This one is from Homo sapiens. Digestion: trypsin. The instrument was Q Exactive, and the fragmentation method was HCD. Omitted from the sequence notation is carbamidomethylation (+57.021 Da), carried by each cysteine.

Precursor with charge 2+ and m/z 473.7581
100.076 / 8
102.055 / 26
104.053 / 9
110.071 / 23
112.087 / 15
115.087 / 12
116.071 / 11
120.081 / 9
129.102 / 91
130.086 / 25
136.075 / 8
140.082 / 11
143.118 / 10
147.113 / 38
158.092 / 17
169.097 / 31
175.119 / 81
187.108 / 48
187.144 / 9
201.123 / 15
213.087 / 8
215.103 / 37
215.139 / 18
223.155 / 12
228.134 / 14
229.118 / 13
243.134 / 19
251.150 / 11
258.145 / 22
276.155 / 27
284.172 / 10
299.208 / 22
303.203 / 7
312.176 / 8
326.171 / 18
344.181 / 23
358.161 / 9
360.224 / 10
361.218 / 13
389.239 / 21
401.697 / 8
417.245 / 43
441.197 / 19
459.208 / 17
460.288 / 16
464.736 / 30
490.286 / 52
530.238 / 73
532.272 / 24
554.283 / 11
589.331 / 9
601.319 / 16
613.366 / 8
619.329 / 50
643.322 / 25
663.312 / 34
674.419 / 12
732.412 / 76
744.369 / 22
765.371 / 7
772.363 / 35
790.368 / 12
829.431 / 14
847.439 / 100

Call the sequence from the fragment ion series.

Given a precursor m/z of 473.7581 and a charge of 2+, the neutral mass equals 945.502 Da.

The y series is read from the C-terminus and starts from water plus a proton (19.018):
y1 147.113: +128.095 = K
y2 276.155: +129.042 = E
y3 389.239: +113.084 = L/I
y4 490.286: +101.047 = T
y5 619.329: +129.043 = E
y6 732.412: +113.083 = L/I
y7 847.439: +115.027 = D
MH+ - last y ion: 99.07 = V

Peptide: VDIETLEK | calculated mass: 945.502 Da. The steps do not tell L from I, so the letters chosen there are not shown by the ladders.

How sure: 99%
Assigned peaks:
102.055  E immonium
129.102  y1-H2O
130.086  y1-NH3
147.113  y1
187.108  a2
215.103  b2
258.145  y2-H2O
276.155  y2
326.171  int IET-H2O
344.181  int IET
358.161  int DIE
389.239  y3
459.208  int DIET
490.286  y4
601.319  y5-H2O
619.329  y5
732.412  y6
829.431  y7-H2O
847.439  y7